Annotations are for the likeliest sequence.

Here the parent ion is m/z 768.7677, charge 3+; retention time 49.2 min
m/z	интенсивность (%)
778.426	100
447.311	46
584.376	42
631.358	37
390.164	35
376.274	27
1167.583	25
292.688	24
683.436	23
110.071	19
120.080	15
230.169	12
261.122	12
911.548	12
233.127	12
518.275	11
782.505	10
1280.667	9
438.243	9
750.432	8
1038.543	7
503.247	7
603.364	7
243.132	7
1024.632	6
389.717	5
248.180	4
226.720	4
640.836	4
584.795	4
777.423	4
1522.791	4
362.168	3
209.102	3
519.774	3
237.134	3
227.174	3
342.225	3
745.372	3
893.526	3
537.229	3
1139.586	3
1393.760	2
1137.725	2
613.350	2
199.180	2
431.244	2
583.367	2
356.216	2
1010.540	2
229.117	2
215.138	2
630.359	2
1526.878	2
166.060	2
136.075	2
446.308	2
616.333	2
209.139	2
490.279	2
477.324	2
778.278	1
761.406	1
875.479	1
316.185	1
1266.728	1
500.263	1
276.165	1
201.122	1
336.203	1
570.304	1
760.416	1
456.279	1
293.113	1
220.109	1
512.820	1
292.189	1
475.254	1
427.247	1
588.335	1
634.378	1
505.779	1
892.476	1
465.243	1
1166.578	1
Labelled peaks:
y1	376.274
y2	447.311
y3++	292.688
y4	683.436
y4++	342.225
y5	782.505
y6	911.548
y6++	456.279
y7	1024.632
y7++	512.820
y8	1137.725
y11	1526.878
b2	431.244
b3	518.275
b4	631.358
b5	778.426
b6	875.479
b7	1038.543
b8	1167.583
b9	1280.667
b10	1393.760
b11	1522.791
b3-H2O	500.263
b4-H2O	613.350
b5-H2O	760.416
b5-NH3	761.406
a3	490.279
a4	603.364
a5	750.432
a7	1010.540
a8	1139.586
internal LL-CO	199.180
internal SL	201.122
internal HA	209.102
internal VH-CO	209.139
internal EL-CO	215.138
internal LL	227.174
internal EV	229.117
internal PY-CO	233.127
internal VH	237.134
internal EL	243.132
internal PY	261.122
internal YE	293.113
internal VVH	336.203
internal ELL	356.216
internal PYE	390.164
internal EVVH	465.243
internal PYEL	503.247
internal FPYE	537.229
internal PYELL	616.333
internal PYELLE	745.372
immonium H	110.071
immonium F	120.080
immonium Y	136.075
intact tag	230.169
Ranked matches:
* [TMT6plex]-SNSLFPYELLEVVHAK[TMT6plex] [high, 99%]
Elemental formula: C102[13C]8H172N22[15N]2O29
Precursor mass error: -5.1 ppm
Intensity explained: 83%
Backbone bonds with an ion: 14 of 15
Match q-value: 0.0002
Neutral mass: 2303.281 Da
Order not fixed by the main ion series: S1-N2

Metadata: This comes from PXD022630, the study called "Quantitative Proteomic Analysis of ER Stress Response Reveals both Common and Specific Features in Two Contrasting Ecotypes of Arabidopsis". Sample source (organism): Arabidopsis thaliana. Conditions of this sample: material: whole seedlings. For digestion, trypsin was used. Acquisition details: instrument Q Exactive, fragmentation HCD.